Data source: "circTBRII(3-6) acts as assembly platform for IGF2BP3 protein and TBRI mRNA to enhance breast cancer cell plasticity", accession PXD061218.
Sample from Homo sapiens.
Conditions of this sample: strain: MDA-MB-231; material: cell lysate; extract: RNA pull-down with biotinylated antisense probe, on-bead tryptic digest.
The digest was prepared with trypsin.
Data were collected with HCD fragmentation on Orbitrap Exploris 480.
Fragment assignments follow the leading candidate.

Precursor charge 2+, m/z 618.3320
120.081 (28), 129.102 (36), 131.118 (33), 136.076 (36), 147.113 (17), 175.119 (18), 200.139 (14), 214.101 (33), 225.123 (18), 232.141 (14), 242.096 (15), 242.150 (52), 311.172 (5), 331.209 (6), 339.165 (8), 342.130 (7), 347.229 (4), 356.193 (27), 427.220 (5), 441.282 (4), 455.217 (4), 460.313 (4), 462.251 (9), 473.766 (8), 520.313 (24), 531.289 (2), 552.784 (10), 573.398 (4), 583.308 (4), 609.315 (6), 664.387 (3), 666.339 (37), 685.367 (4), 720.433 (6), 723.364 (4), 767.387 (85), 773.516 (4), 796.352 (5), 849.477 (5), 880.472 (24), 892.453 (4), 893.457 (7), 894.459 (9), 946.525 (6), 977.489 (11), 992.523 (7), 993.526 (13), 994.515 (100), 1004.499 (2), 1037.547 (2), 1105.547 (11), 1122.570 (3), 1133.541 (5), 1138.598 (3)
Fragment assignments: 120.08 imm(F), 175.12 y1, 225.12 b2-17, 232.14 y2, 242.15 b2, 331.21 y3, 339.17 b3-17, 356.19 b3, 462.25 y4, 552.78 y10-18^2, 609.32 y5, 666.34 y6, 767.39 y7, 880.47 y8, 977.49 y9-17, 994.52 y9, 1105.55 y10-17, 1122.57 y10
Ranked matches:
* LQNITGFMVGR, 99%
PTMs: none; Theoretical neutral mass: 1234.6492 Da; Backbone bonds with an ion: 10 of 10; Peptide ends: one end was not made by the enzyme